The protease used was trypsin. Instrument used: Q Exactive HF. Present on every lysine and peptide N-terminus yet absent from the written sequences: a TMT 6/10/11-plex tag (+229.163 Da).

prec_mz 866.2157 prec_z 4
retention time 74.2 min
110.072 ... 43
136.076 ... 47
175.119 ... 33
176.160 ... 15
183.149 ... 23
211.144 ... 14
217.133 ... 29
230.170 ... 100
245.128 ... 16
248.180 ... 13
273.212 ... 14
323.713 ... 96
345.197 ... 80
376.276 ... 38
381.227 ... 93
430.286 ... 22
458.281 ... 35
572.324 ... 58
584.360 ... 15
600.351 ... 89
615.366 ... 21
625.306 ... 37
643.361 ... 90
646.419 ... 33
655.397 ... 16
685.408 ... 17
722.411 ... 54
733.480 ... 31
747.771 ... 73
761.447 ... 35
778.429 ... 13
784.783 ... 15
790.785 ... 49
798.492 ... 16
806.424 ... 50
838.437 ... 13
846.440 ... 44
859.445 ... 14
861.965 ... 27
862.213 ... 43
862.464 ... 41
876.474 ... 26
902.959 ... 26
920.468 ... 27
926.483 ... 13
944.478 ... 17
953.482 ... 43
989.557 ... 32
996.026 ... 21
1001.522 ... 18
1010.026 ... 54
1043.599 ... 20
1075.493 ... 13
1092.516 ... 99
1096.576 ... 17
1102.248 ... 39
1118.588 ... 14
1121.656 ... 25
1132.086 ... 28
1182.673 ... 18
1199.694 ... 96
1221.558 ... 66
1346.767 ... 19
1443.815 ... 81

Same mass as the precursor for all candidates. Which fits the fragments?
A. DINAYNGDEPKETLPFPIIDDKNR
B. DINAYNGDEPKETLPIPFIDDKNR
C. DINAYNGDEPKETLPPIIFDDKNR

Best fit: A
b and y ions matched in the spectrum: 28 for A, 25 for B and 24 for C.

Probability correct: 99%
Fragment annotation: 175.119 y1 +R; 646.419 y3 +KN; 323.713 y3^2; 761.447 y4 +D; 381.227 y4^2; 876.474 y5 +D; 989.557 y6 +I; 1199.694 y8 +PI; 600.351 y8^2; 1346.767 y9 +F; 1443.815 y10 +P; 722.411 y10^2; 747.771 y15^3; 790.785 y16^3 +E; 345.197 b1 +D; 458.281 b2 +I; 572.324 b3 +N; 643.361 b4 +A; 806.424 b5 +Y; 920.468 b6 +N; 1092.516 b8 +GD; 1221.558 b9 +E; 838.437 b11^2 +PK; 902.959 b12^2 +E; 953.482 b13^2 +T; 1010.026 b14^2 +L; 1132.086 b16^2 +PF; 1096.576 b23^3; 859.445 y5-NH3; 1182.673 y8-NH3; 1075.493 b8-NH3; 944.478 b13-H2O^2; 430.286 a2; 615.366 a4; 778.429 a5; 861.965 p-NH3^4; 183.149 internal LP-CO; 211.144 internal LP; 217.133 internal PF-CO; 245.128 internal PF; 584.360 internal EPK; 685.408 internal PKET; 798.492 internal PKETL; 136.076 imm Y; 230.170 intact tag; 862.213 p-NH3^4 M+1; 862.464 p-NH3^4 M+2